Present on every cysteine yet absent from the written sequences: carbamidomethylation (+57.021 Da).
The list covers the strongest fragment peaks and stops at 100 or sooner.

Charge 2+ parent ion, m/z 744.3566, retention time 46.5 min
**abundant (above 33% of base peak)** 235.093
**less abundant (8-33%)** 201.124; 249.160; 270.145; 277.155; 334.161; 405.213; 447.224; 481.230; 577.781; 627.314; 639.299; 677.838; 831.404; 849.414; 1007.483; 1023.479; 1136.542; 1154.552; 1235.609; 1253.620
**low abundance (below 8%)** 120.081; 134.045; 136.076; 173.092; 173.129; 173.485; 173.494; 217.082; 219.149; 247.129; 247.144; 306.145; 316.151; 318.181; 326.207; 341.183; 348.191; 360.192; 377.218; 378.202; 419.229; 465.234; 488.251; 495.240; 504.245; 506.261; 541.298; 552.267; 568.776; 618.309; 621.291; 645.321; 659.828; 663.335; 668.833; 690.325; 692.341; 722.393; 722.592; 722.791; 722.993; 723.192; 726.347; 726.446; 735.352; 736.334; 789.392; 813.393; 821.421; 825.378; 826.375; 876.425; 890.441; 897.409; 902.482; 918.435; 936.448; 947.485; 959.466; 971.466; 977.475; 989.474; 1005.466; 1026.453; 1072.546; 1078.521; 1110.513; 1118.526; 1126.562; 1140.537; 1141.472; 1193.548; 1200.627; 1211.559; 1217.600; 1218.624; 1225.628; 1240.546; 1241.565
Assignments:
* 134.045 = y_1
* 235.093 = y_2
* 334.161 = y_3
* 481.230 = y_4
* 552.267 = y_5
* 639.299 = y_6
* 825.378 = y_7
* 1023.479 = y_9
* 1110.513 = y_10
* 1211.559 = y_11
* 277.155 = b_2
* 378.202 = b_3
* 465.234 = b_4
* 663.335 = b_6
* 849.414 = b_7
* 936.448 = b_8
* 1007.483 = b_9
* 1154.552 = b_10
* 1253.620 = b_11
* 217.082 = y_2-H2O
* 316.151 = y_3-H2O
* 621.291 = y_6-H2O
* 1005.466 = y_9-H2O
* 1193.548 = y_11-H2O
* 360.192 = b_3-H2O
* 447.224 = b_4-H2O
* 645.321 = b_6-H2O
* 831.404 = b_7-H2O
* 918.435 = b_8-H2O
* 989.474 = b_9-H2O
* 1136.542 = b_10-H2O
* 1235.609 = b_11-H2O
* 249.160 = a_2
* 821.421 = a_7
* 1126.562 = a_10
* 1225.628 = a_11
* 735.352 = p-H2O++
* 173.129 = int. VT-CO
* 201.124 = int. VT
* 219.149 = int. FV-CO
* 247.144 = int. FV
* 306.145 = int. SAF
* 318.181 = int. AFV
* 348.191 = int. FVT
* 405.213 = int. SAFV
* 419.229 = int. AFVT
* 690.325 = int. PTWSAF
* 120.081 = immonium F
* 136.076 = immonium Y
* 826.375 = y_7 M+1
Peptide call: IYTSPTWSAFVTD (99%)
Theoretical neutral mass: 1486.6980 Da; Intensity explained: 71%; Cleavages seen: 10 of 12; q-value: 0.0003; Protein's organism: Homo sapiens; Measured neutral mass: 1486.699 Da

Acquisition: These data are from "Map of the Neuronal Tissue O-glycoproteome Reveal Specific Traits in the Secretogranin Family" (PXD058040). Sample species: Homo sapiens. The sample: strain: SH-SY5Y; material: conditioned culture medium (secretome); genotype: wild type; medium: serum-free RPMI. Digestion protease: trypsin. Instrument used: Orbitrap Fusion. Fragmentation used: HCD.